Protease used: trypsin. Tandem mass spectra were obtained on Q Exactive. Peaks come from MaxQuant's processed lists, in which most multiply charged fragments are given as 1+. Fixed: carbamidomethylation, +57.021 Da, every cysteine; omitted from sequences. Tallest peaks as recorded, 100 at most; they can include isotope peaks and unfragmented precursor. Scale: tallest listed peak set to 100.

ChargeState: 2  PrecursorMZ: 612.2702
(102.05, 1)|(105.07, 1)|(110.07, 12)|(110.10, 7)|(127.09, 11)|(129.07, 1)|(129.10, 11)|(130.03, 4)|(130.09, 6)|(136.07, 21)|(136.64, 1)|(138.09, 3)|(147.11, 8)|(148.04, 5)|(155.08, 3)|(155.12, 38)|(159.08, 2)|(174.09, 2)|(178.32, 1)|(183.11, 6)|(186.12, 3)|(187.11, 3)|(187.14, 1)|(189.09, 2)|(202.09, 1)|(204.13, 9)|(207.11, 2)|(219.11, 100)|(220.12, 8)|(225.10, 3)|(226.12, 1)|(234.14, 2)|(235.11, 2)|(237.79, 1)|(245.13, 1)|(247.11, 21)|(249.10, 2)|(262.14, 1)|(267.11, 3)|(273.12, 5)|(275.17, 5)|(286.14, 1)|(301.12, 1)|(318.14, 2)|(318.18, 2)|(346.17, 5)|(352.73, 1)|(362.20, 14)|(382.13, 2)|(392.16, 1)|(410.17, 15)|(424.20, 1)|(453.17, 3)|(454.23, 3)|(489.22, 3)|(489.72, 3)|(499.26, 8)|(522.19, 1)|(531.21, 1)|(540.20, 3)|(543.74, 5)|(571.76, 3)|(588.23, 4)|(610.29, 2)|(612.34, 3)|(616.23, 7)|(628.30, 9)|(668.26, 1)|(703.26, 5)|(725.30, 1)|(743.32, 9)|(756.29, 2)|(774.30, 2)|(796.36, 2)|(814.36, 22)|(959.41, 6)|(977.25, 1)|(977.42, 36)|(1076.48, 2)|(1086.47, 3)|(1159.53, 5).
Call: M(+15.99)VYADEHSAGK
Confidence: 99%
Formula: C51H78N14O19S
Calculated monoisotopic mass: 1222.5288 Da
Precursor error: -2.4 ppm
Matched intensity: 71%
Backbone bonds with an ion: 9 of 10
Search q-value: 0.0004
Neutral mass: 1222.526 Da
Order not shown by the fragments: M1-V2
Annotation: 219.11: a2, 977.42: y9, 814.36: y8, 247.11: b2, 136.07: imm. Y, 410.17: b3, 362.20: y4, 110.07: imm. H, 129.10: y1-H2O, 628.30: y6, 743.32: y7, 204.13: y2, 147.11: y1, 220.12: a2 13C, 499.26: y5, 130.09: y1-NH3, 183.11: b2-CH4SO, 959.41: y9-H2O, 275.17: y3, 346.17: b3-CH4SO, 186.12: y2-H2O, 267.11: int EH, 453.17: int ADEH, 225.10: int HS, 489.72: y9^2 13C, 489.22: y9^2, 187.11: y2-NH3, 249.10: int EH-H2O, 207.11: int YA-CO, 382.13: int DEH, 610.29: y6-H2O, 159.08: int SA, 796.36: y8-H2O, 235.11: int YA, 392.16: b3-H2O, 102.05: imm. E, 129.07: int AG